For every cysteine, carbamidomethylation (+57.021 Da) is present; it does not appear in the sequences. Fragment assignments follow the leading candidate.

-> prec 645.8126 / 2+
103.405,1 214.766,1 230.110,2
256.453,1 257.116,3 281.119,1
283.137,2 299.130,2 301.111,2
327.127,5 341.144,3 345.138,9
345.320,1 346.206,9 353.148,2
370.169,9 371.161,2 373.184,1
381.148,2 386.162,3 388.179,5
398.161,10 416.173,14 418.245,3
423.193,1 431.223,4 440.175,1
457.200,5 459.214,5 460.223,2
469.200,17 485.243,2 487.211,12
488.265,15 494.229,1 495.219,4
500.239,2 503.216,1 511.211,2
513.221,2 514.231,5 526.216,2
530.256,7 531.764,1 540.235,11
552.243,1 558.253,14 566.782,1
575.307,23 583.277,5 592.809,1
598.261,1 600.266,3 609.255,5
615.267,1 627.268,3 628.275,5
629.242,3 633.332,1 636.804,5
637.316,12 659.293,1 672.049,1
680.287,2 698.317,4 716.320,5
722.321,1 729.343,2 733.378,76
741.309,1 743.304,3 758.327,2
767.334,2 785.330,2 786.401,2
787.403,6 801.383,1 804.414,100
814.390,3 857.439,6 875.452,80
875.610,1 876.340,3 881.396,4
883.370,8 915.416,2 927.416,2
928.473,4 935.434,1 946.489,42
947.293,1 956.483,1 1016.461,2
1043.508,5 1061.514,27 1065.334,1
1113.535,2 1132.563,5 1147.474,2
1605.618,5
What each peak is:
mz,ion
346.206,y3
575.307,y6
733.378,y8
804.414,y9
875.452,y10
946.489,y11
1061.514,y12
1132.563,y13
566.782,y13^2
230.110,b3
345.138,b4
416.173,b5
487.211,b6
558.253,b7
716.320,b9
1016.461,b13
786.401,y9-18
857.439,y10-18
928.473,y11-18
1043.508,y12-18
327.127,b4-18
398.161,b5-18
469.200,b6-18
540.235,b7-18
627.268,b8-18
698.317,b9-18
785.330,b10-18
927.416,b12-18
388.179,a5
459.214,a6
530.256,a7
636.804,precursor-18^2
Suggested sequence: TGADAAASASAAAQK (99%)
Modified residues: none
Formula: C51H87N17O22
Matched intensity: 73%
Cleavages seen: 9 of 14
Organism: Periconia digitata
Precursor neutral mass: 1289.611 Da

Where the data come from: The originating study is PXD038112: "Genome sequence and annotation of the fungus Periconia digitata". The sample derives from Periconia digitata. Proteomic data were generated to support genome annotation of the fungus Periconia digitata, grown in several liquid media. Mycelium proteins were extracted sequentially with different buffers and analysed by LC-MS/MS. Cleavage enzyme: trypsin. For these measurements the instrument was timsTOF Pro.